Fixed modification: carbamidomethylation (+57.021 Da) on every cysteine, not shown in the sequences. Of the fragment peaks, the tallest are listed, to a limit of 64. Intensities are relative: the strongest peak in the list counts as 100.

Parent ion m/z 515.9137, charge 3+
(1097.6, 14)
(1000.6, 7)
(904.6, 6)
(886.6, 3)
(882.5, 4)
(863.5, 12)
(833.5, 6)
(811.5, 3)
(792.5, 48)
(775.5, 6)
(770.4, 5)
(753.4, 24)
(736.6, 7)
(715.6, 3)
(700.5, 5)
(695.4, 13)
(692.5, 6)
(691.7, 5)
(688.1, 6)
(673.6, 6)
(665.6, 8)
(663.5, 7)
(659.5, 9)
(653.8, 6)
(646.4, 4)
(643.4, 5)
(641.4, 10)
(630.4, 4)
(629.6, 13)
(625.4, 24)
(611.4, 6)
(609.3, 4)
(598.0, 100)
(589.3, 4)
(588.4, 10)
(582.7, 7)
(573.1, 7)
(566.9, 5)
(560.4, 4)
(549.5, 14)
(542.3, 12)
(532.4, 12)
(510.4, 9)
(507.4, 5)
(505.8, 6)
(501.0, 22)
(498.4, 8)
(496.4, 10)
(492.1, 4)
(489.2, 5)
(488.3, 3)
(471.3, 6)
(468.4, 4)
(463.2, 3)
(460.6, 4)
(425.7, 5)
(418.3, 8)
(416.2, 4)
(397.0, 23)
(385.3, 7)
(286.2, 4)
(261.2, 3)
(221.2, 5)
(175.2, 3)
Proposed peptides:
* YGMPPHAGFGLGGER: 0.99
Modifications: none
Elemental formula: C69H100N20O19S
Calculated monoisotopic mass: 1544.7194 Da
Bonds covered: 10 of 14
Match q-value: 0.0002
Peak annotations: y1+ at 175.2, b2+ at 221.2, y2-H2O+ at 286.2, y8++ at 397.0, y4+ at 418.3, y10++ at 501.0, y11++ at 549.5, y6+ at 588.4, y6+ isotope at 589.3, y12++ at 598.0, y13++ at 663.5, y8-NH3+ at 775.5, y8+ at 792.5, b8+ at 811.5, y9+ at 863.5, y10+ at 1000.6, y11+ at 1097.6

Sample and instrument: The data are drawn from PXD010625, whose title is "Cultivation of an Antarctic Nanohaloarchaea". Experimental condition: run type: fraction series; organism: Candidatus Nanohaloarchaeum antarcticus with Halorubrum lacusprofundi (enrichment co-culture); material: cells (whole cell protein extract); extract: SDS-PAGE gel slice, in-gel trypsin digest; fraction: gel slice 52-95 kDa. Protein digestion was performed with trypsin. What were the spectra measured on? Orbitrap Fusion Lumos. The fragment scans are low resolution (about ±0.5 m/z).